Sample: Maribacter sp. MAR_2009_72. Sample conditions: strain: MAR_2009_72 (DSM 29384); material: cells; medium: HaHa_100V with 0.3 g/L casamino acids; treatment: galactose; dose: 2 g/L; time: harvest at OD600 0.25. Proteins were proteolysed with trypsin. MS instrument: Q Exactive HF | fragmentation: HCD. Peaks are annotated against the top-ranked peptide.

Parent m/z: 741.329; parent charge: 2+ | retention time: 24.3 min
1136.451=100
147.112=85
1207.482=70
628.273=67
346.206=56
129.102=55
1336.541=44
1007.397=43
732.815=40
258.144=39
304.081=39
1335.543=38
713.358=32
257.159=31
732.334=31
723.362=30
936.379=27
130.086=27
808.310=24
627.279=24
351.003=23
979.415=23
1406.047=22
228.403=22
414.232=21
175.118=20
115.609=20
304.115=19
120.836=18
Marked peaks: 147.112 is y1; 346.206 is y3; 808.310 is b6; 936.379 is b7; 1007.397 is b8; 1136.451 is b9; 1207.482 is b10; 1335.543 is b11; 129.102 is y1-H2O; 130.086 is y1-NH3; 257.159 is y2-H2O; 258.144 is y2-NH3; 979.415 is a8; 732.815 is p-NH3 2+; 1336.541 is b11 M+1
Peptide matches:
* MREMMEQAEAQK: very strong
Formula: C58H100N18O21S3; Bond coverage: 6 of 11; Measured neutral mass: 1480.643 Da